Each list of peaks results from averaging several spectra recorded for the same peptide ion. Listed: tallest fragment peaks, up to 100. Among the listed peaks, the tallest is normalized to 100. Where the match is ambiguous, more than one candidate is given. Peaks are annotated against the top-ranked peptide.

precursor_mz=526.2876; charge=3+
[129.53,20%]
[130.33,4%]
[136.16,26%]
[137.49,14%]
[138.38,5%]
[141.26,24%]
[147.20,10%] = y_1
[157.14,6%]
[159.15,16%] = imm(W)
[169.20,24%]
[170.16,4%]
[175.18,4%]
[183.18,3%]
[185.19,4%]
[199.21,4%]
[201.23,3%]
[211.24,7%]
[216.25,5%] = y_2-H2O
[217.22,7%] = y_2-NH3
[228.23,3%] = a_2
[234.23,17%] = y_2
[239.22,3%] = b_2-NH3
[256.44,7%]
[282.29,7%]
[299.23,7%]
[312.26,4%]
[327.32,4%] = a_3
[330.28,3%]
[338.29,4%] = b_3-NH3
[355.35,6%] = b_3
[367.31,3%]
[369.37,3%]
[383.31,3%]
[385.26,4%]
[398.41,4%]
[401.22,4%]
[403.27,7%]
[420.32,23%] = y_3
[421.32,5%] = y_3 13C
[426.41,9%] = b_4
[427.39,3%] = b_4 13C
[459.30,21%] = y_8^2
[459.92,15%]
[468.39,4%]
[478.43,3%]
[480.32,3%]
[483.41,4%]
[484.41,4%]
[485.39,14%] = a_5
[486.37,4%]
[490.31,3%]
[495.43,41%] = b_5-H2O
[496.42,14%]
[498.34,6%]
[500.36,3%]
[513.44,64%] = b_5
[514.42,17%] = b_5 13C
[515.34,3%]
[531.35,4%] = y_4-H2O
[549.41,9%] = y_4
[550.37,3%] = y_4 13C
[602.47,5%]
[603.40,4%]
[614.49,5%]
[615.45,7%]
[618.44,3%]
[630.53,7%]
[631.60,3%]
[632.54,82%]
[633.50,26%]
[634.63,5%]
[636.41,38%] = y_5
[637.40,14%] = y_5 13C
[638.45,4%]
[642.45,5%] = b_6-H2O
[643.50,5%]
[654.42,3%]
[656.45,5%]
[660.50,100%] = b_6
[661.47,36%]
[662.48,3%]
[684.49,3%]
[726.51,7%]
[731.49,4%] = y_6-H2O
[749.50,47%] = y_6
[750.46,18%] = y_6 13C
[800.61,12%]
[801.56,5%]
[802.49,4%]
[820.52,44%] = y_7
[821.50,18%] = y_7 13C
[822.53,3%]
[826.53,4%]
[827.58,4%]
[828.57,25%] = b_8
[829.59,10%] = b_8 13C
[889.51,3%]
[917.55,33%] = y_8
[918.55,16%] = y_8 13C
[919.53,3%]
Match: RVVASFPALSEWSK [99%]
Mods: none; Explained intensity: 56%; Backbone bonds with an ion: 11 of 13; Order not shown by the fragments: R1-V3

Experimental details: Sample from Zea mays. Frag. method: HCD. Low-resolution MS/MS; allow 0.5 m/z on fragment masses.